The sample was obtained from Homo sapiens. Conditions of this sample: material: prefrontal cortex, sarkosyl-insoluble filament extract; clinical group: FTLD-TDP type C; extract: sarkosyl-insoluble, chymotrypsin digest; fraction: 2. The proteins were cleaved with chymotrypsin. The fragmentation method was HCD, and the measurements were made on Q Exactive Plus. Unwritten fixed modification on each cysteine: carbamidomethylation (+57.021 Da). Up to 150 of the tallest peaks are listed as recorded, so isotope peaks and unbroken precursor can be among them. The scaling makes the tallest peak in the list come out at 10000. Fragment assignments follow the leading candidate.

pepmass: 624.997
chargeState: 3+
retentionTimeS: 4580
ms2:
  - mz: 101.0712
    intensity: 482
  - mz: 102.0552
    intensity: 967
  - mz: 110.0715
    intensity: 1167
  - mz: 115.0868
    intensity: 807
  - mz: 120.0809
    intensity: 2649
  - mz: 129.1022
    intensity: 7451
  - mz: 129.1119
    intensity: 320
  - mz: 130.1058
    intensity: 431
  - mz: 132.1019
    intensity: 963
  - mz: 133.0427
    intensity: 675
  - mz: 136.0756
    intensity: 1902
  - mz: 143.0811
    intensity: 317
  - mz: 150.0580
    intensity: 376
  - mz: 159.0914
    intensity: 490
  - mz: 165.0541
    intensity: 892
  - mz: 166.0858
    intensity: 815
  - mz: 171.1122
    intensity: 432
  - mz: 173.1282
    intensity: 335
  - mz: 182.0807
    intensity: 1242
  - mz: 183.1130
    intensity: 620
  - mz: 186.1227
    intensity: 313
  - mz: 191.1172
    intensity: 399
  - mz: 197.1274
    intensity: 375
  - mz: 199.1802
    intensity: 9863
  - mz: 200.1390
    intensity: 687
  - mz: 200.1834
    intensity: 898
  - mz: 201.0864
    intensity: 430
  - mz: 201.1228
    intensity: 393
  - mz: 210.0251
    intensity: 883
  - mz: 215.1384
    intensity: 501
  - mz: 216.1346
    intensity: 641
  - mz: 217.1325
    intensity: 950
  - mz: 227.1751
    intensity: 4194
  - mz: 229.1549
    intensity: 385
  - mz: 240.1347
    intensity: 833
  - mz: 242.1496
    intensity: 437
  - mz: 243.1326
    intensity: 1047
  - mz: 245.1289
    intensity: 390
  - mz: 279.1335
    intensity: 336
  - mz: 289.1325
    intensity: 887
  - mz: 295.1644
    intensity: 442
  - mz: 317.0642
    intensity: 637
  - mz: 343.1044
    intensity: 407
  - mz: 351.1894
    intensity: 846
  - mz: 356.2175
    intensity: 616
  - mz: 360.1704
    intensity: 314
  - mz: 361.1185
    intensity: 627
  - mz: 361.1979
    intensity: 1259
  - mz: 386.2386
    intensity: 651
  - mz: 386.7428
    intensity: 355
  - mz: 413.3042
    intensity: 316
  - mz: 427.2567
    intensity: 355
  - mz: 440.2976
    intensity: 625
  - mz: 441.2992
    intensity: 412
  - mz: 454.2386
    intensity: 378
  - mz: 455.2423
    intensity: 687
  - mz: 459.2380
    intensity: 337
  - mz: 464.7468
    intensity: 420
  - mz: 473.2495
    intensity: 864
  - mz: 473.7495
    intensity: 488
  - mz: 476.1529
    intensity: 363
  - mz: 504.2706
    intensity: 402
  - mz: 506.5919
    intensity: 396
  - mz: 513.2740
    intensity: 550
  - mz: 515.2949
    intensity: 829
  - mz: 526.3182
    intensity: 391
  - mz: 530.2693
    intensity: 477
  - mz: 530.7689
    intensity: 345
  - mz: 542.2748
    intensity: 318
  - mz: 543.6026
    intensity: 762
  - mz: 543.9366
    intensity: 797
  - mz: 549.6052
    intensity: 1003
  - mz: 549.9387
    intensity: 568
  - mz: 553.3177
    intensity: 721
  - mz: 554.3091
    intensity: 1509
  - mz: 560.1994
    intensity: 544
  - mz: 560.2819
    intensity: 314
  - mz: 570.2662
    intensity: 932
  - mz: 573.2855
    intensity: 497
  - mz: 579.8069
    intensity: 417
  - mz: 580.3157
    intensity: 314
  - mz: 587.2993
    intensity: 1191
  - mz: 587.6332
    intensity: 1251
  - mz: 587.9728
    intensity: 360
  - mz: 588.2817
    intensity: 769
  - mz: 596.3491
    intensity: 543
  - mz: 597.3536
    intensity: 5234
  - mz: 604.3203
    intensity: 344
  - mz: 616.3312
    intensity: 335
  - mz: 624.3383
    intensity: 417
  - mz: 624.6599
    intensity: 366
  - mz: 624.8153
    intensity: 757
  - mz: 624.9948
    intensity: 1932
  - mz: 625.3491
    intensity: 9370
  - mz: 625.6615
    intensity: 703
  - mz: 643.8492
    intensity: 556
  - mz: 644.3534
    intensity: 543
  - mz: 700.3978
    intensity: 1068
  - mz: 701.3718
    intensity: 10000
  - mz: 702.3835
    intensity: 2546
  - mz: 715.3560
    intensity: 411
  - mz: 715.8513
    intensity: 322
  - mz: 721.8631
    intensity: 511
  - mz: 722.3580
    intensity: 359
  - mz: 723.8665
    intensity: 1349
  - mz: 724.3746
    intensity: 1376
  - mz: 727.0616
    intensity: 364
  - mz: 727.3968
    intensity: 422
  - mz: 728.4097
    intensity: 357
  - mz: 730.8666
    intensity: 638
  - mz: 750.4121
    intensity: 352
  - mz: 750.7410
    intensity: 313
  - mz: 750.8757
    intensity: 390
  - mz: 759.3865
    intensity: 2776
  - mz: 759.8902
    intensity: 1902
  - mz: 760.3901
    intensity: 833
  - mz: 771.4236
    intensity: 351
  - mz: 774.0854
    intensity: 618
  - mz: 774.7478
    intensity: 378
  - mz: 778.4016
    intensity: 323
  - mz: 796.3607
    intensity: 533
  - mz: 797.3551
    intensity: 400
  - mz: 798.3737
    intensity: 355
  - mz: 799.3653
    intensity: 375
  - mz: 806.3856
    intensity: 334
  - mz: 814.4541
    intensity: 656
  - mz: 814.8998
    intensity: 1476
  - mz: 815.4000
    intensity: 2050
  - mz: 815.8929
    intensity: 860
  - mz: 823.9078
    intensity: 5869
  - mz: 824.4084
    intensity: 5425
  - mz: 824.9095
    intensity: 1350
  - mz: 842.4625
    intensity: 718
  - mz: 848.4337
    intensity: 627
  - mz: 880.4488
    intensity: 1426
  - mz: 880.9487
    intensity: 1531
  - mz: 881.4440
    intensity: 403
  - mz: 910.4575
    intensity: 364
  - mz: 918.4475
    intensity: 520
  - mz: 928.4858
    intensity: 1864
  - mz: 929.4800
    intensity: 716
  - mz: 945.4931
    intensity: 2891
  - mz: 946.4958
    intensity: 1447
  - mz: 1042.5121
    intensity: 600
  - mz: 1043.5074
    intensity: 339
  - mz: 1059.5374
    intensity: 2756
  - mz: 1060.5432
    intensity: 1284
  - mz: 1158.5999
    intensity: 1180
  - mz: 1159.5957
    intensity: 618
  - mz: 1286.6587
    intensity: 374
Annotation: y2 at 361.1979, y4 at 604.3203, y5 at 701.3718, y5^2 at 351.1894, y6 at 848.4337, y7 at 945.4931, y7^2 at 473.2495, y8 at 1059.5374, y8^2 at 530.2693, y9 at 1158.5999, y9^2 at 579.8069, y10^2 at 643.8492, y11^2 at 723.8665, y12^2 at 759.3865, y12^3 at 506.5919, y13^2 at 823.9078, y13^3 at 549.6052, y14^2 at 880.4488, b2 at 227.1751, b3 at 356.2175, b4 at 427.2567, b7 at 814.4541, b8 at 928.4858, b8^2 at 464.7468, b9^2 at 513.2740, y4-NH3 at 587.2993, y8-NH3 at 1042.5121, y11-NH3^2 at 715.3560, y12-NH3^2 at 750.8757, y13-H2O^2 at 814.8998, y13-NH3^2 at 815.4000, b9-H2O^2 at 504.2706, a2 at 199.1802, parent^3 at 624.9948, int. EA at 201.0864, int. LE-CO at 215.1384, int. PF-CO at 217.1325, int. LE at 243.1326, int. PF at 245.1289, int. CK at 289.1325, int. EAC-H2O at 343.1044, int. ACK at 360.1704, int. EAC at 361.1185, int. ACKV at 459.2380, immonium E at 102.0552, immonium F at 120.0809, immonium R at 129.1119, immonium C(cam) at 133.0427, immonium W at 159.0914, a2 iso1 at 200.1834, y7^2 iso1 at 473.7495, y8^2 iso1 at 530.7689, y13^3 iso1 at 549.9387, y10^2 iso1 at 644.3534, y11-NH3^2 iso1 at 715.8513, y11^2 iso1 at 724.3746, y12^2 iso1 at 759.8902, y12^2 iso2 at 760.3901, y13^2 iso1 at 824.4084, y13^2 iso2 at 824.9095, y14^2 iso1 at 880.9487, y14^2 iso2 at 881.4440, y7 iso1 at 946.4958, y8-NH3 iso1 at 1043.5074, y8 iso1 at 1060.5432, y9 iso1 at 1159.5957
Match: LLEACKVNPFPKDRW, probability 99%
Modifications: only the fixed ones
Formula: C86H133N23O22S
Share of listed intensity explained: 57%
Bond coverage: 12 of 14
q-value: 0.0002
From protein: Glutaminase kidney isoform, mitochondrial (GLS, O94925)
Residues: 605-619
Residues the ladder does not order: K12-D13, R14-W15